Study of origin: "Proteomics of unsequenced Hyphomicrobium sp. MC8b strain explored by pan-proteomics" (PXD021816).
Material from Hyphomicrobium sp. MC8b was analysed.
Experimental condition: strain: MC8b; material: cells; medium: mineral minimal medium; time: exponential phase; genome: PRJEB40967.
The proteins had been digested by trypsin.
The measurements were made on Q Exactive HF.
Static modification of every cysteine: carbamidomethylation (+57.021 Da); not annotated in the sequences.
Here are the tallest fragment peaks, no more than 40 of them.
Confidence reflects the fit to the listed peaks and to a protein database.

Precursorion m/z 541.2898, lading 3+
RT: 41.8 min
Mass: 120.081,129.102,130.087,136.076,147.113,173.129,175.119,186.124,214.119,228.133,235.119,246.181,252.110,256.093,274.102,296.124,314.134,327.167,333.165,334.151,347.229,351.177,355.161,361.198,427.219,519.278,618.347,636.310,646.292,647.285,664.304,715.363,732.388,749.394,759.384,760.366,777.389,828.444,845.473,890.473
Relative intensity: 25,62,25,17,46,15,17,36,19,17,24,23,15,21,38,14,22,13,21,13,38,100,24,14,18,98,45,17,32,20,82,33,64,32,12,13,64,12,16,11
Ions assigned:
147.113	y1 +K
246.181	y2 +V
347.229	y3 +T
519.278	y5 +GD
618.347	y6 +V
732.388	y7 +N
845.473	y8 +L
214.119	b2 +VN
351.177	b3 +H
664.304	b6 +PSE
777.389	b7 +I
890.473	b8 +L
129.102	y1-H2O
130.087	y1-NH3
715.363	y7-NH3
828.444	y8-NH3
333.165	b3-H2O
334.151	b3-NH3
646.292	b6-H2O
759.384	b7-H2O
760.366	b7-NH3
186.124	a2
636.310	a6
749.394	a7
228.133	internal LN
235.119	internal HP
252.110	internal NH
256.093	internal GDT-H2O
274.102	internal GDT
296.124	internal PSE-H2O
314.134	internal PSE
427.219	internal PSEI
Suggested sequence: VNHPSEILNVGDTVK (prob. 99%)
Modified residues: none | Theoretical neutral mass: 1620.8471 Da | Mass error: +0.3 ppm | Share of listed intensity explained: 88% | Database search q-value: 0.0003 | Observed mass: 1620.848 Da